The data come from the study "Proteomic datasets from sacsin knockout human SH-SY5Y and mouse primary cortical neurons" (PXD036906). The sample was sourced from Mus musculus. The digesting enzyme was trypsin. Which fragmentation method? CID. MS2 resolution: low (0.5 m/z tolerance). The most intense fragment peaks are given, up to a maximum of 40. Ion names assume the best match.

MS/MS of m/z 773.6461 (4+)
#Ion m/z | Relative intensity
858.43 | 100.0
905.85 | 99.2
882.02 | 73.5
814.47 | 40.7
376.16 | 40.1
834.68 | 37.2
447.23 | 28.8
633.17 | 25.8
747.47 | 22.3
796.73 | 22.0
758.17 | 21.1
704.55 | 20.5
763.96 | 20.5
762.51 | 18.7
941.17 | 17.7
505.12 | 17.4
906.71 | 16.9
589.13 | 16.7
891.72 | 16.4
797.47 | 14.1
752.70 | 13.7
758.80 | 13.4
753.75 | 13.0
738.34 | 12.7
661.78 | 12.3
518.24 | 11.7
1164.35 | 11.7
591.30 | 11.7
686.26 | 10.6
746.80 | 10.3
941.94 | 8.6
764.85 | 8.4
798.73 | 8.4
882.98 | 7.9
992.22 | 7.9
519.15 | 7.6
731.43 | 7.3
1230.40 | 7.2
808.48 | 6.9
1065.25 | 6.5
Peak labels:
y1	376.16
y3	633.17
b15++	941.17
y2	505.12
b14++	891.72
b19-H2O++	1164.35
b10++	686.26
b12++	798.73
b16++	992.22
b20++	1230.40
b17++	1065.25
Suggested sequence: [TMT6plex]-VLHYGDLDDNPQGEVTFESLQEK[TMT6plex], good
Elemental formula: C131[13C]8H213N31[15N]2O46
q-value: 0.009
Protein match: Engulfment and cell motility protein 2 (Elmo2, Q8BHL5)
Measured neutral mass: 3090.555 Da
Stretches of unproven order: V1-N10, P11-Q12, G13-E14, E18-L20